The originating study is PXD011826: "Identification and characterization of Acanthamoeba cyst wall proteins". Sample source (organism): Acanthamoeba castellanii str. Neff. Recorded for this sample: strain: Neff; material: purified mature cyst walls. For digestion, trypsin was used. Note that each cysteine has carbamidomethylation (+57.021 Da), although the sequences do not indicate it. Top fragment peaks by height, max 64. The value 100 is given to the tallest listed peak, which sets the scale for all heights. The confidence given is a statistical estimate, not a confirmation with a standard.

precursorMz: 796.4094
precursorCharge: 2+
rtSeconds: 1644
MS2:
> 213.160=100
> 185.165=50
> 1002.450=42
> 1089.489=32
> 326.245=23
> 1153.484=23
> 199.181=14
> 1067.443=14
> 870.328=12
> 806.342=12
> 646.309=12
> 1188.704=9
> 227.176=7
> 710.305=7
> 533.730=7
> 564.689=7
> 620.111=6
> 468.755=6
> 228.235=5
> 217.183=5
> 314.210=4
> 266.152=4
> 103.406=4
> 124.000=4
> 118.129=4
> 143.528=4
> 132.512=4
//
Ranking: {"IVLISPVCTM(ox)EGEK": "90%"}
Elemental formula: C68H118N16O23S2
Calculated monoisotopic mass: 1590.7997 Da
Explained intensity: 69%
Bond coverage: 6 of 13
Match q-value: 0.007
Protein match: protein-synthesizing GTPase (ACA1_385380, L8H955)
Position in protein: 438-451
Organism: Acanthamoeba castellanii
Precursor neutral mass: 1590.804 Da
Fragment matches:
ion	m/z
b(2)	213.160
a(2)	185.165
y(10)-CH4SO	1089.489
b(3)	326.245
y(10)	1153.484
int LI-CO	199.181
y(7)	870.328
y(6)-CH4SO	646.309
int LI	227.176
y(6)	710.305
y(9)^2	533.730
int LIS	314.210